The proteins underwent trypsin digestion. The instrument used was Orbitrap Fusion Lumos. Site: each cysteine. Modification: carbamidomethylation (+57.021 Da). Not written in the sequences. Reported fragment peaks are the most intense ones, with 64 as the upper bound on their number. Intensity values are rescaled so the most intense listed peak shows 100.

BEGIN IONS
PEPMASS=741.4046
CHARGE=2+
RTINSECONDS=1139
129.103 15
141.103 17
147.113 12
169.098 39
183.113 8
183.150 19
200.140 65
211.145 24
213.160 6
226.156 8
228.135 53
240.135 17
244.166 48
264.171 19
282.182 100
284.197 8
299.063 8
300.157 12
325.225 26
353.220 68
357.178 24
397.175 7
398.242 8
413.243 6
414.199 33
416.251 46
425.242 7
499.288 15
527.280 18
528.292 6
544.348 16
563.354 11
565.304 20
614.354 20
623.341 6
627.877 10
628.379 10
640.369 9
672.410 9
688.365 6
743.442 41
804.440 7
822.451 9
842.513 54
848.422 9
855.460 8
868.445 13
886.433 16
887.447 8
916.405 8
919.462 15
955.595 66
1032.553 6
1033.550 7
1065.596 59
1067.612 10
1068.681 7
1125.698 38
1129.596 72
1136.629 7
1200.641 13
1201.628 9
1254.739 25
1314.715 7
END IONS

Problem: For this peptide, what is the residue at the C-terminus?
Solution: Lysine, written K.

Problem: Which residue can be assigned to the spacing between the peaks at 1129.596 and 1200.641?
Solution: It works out to 71.045, which fits alanine (A) (residue mass 71.037).

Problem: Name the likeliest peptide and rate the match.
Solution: APLAPLASM[+15.9949]PSSVPK, very strong

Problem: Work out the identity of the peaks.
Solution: 129.103 y1-H2O; 141.103 a2; 147.113 y1; 169.098 b2; 226.156 y2-H2O; 244.166 y2; 264.171 b3-H2O; 282.182 b3; 325.225 y3-H2O; 353.220 b4; 413.243 y4-NH3; 499.288 y5-H2O; 563.354 b6; 565.304 y11++; 614.354 y6; 848.422 y8; 855.460 y9-CH4SO; 919.462 y9; 1032.553 y10; 1033.550 y10 isotope; 1065.596 y11-CH4SO; 1129.596 y11; 1136.629 y12-CH4SO; 1200.641 y12

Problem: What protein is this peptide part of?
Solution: Putative protein SPATA31J1 (SPATA31J1, A6NFR6), residues 166 to 180.